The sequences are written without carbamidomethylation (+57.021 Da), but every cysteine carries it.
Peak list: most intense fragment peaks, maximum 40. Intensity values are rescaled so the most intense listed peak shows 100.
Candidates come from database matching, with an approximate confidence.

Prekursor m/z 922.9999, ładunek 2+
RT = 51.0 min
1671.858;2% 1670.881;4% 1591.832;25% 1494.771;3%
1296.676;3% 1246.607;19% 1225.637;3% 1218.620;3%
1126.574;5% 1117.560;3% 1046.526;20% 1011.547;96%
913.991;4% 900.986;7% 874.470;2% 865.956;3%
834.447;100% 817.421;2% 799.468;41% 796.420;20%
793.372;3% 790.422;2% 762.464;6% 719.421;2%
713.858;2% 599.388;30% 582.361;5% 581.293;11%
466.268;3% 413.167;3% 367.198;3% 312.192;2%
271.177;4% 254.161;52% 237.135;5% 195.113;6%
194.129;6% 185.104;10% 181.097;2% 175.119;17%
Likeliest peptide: PRPPTAVDPDAEPTLLR
Confidence in the match: 0.99
PTMs: none
Chemical formula: C81H133N23O26
Bonds covered: 11 of 16
Protein: Laminin subunit alpha-5 (LAMA5, O15230)
Protein's organism: Homo sapiens
Precursor neutral mass: 1843.985 Da
Matched peaks:
mz,ion
175.119,y(1)
599.388,y(5)
799.468,y(7)
1011.547,y(9)
1126.574,y(10)
1225.637,y(11)
1296.676,y(12)
1494.771,y(14)
1591.832,y(15)
796.420,y(15)^2
874.470,y(16)^2
254.161,b(2)
719.421,b(7)
834.447,b(8)
1046.526,b(10)
1117.560,b(11)
1246.607,b(12)
1670.881,b(16)
271.177,y(2)-NH3
582.361,y(5)-NH3
865.956,y(16)-NH3^2
237.135,b(2)-NH3
817.421,b(8)-NH3
713.858,b(14)-H2O^2
913.991,precursor-H2O^2
195.113,int PP
312.192,int PTL
367.198,int PPTA
413.167,int PDAE
466.268,int PPTAV
581.293,int PPTAVD

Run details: The sample originates from Homo sapiens. Recorded for this sample: clinical group: histologically normal; time: adult; material: urinary bladder; extract: basic reversed-phase peptide fractionation; method: basic reversed-phase fractionation, LTQ Orbitrap Elite; fraction: 03. Digestion enzyme: trypsin. Spectra were acquired by HCD fragmentation.